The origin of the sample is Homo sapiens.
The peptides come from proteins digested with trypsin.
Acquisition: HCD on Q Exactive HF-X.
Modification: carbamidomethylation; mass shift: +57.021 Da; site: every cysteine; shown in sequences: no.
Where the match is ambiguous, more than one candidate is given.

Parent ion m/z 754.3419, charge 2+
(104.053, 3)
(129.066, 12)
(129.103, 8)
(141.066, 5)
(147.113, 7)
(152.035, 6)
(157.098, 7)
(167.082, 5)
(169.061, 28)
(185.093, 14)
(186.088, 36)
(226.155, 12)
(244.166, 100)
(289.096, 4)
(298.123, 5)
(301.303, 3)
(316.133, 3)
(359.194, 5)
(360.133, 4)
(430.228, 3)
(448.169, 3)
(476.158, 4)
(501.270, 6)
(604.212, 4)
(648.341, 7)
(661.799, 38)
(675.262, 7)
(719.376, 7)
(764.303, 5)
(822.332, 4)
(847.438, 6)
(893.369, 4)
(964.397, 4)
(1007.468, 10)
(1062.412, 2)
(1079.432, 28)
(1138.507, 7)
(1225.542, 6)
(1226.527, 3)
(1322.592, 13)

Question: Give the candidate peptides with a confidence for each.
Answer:
1. GQPSMCQAFAADPK (99%)

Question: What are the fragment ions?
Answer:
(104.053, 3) imm. M
(129.066, 12) unassigned
(129.103, 8) y(1)-H2O
(141.066, 5) unassigned
(147.113, 7) y(1)
(152.035, 6) unassigned
(157.098, 7) internal-PS-CO
(167.082, 5) internal-PS-H2O
(169.061, 28) b(2)-NH3
(185.093, 14) internal-PS
(186.088, 36) b(2)
(226.155, 12) y(2)-H2O
(244.166, 100) y(2)
(289.096, 4) internal-CQ
(298.123, 5) internal-PSM-H2O
(301.303, 3) unassigned
(316.133, 3) internal-PSM
(359.194, 5) y(3)
(360.133, 4) internal-CQA
(430.228, 3) y(4)
(448.169, 3) unassigned
(476.158, 4) unassigned
(501.270, 6) y(5)
(604.212, 4) unassigned
(648.341, 7) y(6)
(661.799, 38) y(12)(2+)
(675.262, 7) internal-PSMCQA
(719.376, 7) y(7)
(764.303, 5) unassigned
(822.332, 4) unassigned
(847.438, 6) y(8)
(893.369, 4) unassigned
(964.397, 4) unassigned
(1007.468, 10) y(9)
(1062.412, 2) unassigned
(1079.432, 28) unassigned
(1138.507, 7) y(10)
(1225.542, 6) y(11)
(1226.527, 3) unassigned
(1322.592, 13) y(12)

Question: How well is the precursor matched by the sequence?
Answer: Calculated m/z: 754.3370; error: +6.4 ppm.

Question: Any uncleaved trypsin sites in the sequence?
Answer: Missed cleavages: none.

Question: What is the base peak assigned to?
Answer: m/z 244.166 corresponds to y(2), i.e. the last 2 residues (PK), charge 1+.